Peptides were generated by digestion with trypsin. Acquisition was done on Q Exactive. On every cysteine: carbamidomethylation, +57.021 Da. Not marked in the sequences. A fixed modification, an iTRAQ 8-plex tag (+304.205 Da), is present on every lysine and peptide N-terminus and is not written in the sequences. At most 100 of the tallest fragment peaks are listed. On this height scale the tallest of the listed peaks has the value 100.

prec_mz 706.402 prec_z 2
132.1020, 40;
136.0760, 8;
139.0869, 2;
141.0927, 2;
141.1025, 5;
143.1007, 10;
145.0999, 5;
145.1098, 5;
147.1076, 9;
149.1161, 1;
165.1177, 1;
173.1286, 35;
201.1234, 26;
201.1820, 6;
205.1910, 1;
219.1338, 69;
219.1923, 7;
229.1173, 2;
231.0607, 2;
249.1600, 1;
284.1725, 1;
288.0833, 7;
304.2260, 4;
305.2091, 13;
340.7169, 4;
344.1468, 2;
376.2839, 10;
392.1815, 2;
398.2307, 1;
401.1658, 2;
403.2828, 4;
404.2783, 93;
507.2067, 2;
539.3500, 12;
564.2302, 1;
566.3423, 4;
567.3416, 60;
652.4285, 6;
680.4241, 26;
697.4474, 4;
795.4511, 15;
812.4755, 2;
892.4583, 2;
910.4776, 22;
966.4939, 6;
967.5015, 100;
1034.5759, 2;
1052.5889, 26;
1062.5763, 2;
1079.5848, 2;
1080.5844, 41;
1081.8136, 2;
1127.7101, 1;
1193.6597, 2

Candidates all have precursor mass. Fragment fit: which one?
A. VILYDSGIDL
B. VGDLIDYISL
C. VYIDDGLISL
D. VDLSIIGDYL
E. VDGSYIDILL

Choice C, VYIDDGLISL. Match counts for b and y ions: 3 for A, 5 for B, 10 for C, 2 for D and 2 for E.

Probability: 0.99
Fragment assignments: b6 (967.5015) | b1 (404.2783) | y2 (219.1338) | b2 (567.3416) | b7 (1080.5844) | y1 (132.1020) | y2-H2O (201.1234) | a7 (1052.5889) | b3 (680.4241) | b5 (910.4776) | b4 (795.4511) | whole tag (305.2091) | a2 (539.3500) | a1 (376.2839) | imm Y (136.0760) | int. DDG (288.0833) | a3 (652.4285) | int. IDDG (401.1658) | int. DD (231.0607) | int. ID (229.1173) | int. YID (392.1815) | int. YIDD (507.2067) | b8 (1193.6597) | b7-H2O (1062.5763) | b5-H2O (892.4583)